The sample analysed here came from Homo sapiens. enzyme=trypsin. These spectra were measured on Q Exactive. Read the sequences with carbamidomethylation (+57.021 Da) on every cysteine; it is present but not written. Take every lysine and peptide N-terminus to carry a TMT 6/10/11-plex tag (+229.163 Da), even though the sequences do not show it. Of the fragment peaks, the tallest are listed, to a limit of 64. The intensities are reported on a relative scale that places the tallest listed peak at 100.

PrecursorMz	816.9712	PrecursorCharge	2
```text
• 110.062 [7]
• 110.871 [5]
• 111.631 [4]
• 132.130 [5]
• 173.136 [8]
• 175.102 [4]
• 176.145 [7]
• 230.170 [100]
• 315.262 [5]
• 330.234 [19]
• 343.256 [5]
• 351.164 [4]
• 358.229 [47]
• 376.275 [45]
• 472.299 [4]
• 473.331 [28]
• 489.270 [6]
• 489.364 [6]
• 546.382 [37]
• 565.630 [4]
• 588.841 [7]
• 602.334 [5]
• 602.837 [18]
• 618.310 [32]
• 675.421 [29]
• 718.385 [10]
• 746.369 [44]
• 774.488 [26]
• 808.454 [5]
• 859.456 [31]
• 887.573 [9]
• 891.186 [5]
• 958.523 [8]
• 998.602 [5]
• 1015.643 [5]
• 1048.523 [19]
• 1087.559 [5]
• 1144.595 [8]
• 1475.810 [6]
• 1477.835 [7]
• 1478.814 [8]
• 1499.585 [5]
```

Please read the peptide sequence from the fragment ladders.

The precursor is at m/z 816.9712, its charge is 2+, and its neutral mass is 1631.928 Da.

y series, read from the C-terminus, beginning at water plus a proton (19.018):
y1 376.275: +357.257 = K(+229.16)
y2 489.364: +113.089 = L/I
y3 546.382: +57.018 = G
y4 675.421: +129.039 = E
y5 774.488: +99.067 = V
y6 887.573: +113.085 = L/I
y7 1015.643: +128.070 = Q
Difference between MH+ and the last y ion: 617.29 = residues left unassigned

b series, N-terminal residue first, counted from a proton (1.007):
b1 358.229: +357.222 = Q with the terminal +229.16
b2 489.270: +131.041 = M
b3 618.310: +129.040 = E
b4 746.369: +128.059 = Q
b5 859.456: +113.087 = L/I
b6 958.523: +99.067 = V
b7 1087.559: +129.036 = E
b8 1144.595: +57.036 = G
Step from the last b ion to MH+ less water: 470.33 = perhaps K(+229.16) + L/I (order unknown)

The peptide assignment is QMEQIVEGIK, for which the calculated mass is 1631.932 Da. These steps cannot tell L from I.

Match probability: 0.99
Labelled peaks: 376.275 (y1), 489.364 (y2), 546.382 (y3), 675.421 (y4), 774.488 (y5), 887.573 (y6), 1015.643 (y7), 358.229 (b1), 489.270 (b2), 618.310 (b3), 746.369 (b4), 859.456 (b5), 958.523 (b6), 1087.559 (b7), 1144.595 (b8), 998.602 (y7-NH3), 330.234 (a1), 808.454 (precursor-NH3^2+), 230.170 (cleaved tag)